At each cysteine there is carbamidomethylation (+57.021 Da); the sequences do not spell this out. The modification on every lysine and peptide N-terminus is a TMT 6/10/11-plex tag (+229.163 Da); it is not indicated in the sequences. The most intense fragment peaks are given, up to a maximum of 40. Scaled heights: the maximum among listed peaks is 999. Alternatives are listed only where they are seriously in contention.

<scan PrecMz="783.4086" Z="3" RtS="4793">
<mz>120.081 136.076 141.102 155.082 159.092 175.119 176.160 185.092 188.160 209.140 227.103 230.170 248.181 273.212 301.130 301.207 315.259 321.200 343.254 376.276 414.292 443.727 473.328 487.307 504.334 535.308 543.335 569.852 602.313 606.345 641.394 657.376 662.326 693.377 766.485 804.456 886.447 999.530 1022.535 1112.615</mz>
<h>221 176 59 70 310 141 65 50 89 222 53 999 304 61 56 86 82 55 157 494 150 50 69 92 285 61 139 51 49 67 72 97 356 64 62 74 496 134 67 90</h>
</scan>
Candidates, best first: {"IAENNDLLWMDYHQK": "99%"}
Formula: C100[13C]8H164N24[15N]2O30S
Explained intensity: 63%
Bonds covered: 11 of 14
Protein match: Myc box-dependent-interacting protein 1 (Bin1, O08539)
Position in protein: 103-117
Precursor neutral mass: 2347.204 Da
Residues whose order the peaks leave open: N5-D6, W9-D11
Matched peaks: {"y1": 376.28, "y2": 504.33, "y3": 641.39, "y3++": 321.20, "y4": 804.46, "b1": 343.25, "b2": 414.29, "b3": 543.34, "b4": 657.38, "b6": 886.45, "b7": 999.53, "b8": 1112.62, "y2-NH3": 487.31, "a1": 315.26, "internal YH": 301.13, "immonium Y": 136.08, "immonium W": 159.09, "whole tag": 230.17}

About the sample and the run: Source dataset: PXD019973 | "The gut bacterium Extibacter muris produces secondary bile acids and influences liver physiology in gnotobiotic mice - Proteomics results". Taxonomy: Mus musculus. Sample details: material: liver. Peptides were produced with trypsin as the protease. The instrument was Q Exactive HF.